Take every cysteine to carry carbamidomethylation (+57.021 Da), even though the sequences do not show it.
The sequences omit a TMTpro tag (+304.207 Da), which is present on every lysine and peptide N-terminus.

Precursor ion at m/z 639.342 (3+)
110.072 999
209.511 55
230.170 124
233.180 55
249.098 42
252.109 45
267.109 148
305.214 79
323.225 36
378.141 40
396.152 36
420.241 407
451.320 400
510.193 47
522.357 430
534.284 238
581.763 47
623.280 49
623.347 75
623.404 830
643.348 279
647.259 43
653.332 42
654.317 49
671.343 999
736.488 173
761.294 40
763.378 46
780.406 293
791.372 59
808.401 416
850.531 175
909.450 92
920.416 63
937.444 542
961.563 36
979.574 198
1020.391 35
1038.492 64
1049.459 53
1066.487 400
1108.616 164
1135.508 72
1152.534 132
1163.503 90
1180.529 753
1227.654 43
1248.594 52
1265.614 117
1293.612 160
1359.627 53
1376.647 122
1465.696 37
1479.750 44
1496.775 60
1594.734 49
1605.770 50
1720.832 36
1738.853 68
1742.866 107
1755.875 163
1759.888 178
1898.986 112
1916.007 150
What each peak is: {"y1 +K": 451.320, "y2 +A": 522.357, "y3 +T": 623.404, "y4 +I": 736.488, "y5 +N": 850.531, "y6 +E": 979.574, "y7 +E": 1108.616, "y8++ +H": 623.347, "y10 +NH": 1496.775, "b1 +N[Deamidated]": 420.241, "b2 +N": 534.284, "b3 +H": 671.343, "b4 +H": 808.401, "b5 +E": 937.444, "b6 +E": 1066.487, "b7 +N": 1180.529, "b8 +I": 1293.612, "b10 +TA": 1465.696, "y6-H2O": 961.563, "y8-H2O": 1227.654, "y10-NH3": 1479.750, "b3-H2O": 653.332, "b3-NH3": 654.317, "b4-NH3": 791.372, "b5-NH3": 920.416, "b6-NH3": 1049.459, "b7-NH3": 1163.503, "b7-H2O++": 581.763, "b9-H2O": 1376.647, "a3": 643.348, "a4": 780.406, "a5": 909.450, "a6": 1038.492, "a7": 1152.534, "a8": 1265.614, "parent": 1916.007, "HE-H2O internal": 249.098, "NH internal": 252.109, "HE internal": 267.109, "HEE-H2O internal": 378.141, "HEE internal": 396.152, "HEEN internal": 510.193, "immonium H": 110.072, "whole tag": 305.214}
Proposed peptide: N[Deamidated]NHHEENITAK (fairly confident)
Formula: C69[13C]14H132N20[15N]4O27
Theoretical neutral mass: 1915.0045 Da
Explained intensity: 87%
Bonds covered: 10 of 10
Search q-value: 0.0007
Residues the ladder does not order: none

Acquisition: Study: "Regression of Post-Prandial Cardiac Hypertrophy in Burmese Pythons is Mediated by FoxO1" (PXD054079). Sample origin: Python bivittatus. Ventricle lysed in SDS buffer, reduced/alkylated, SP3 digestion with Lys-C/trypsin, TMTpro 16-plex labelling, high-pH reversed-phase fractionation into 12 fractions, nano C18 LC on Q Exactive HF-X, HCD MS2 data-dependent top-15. Protein digestion was performed with trypsin. The data come from Q Exactive HF-X. The software merged each recognised isotope cluster into one peak at charge 1.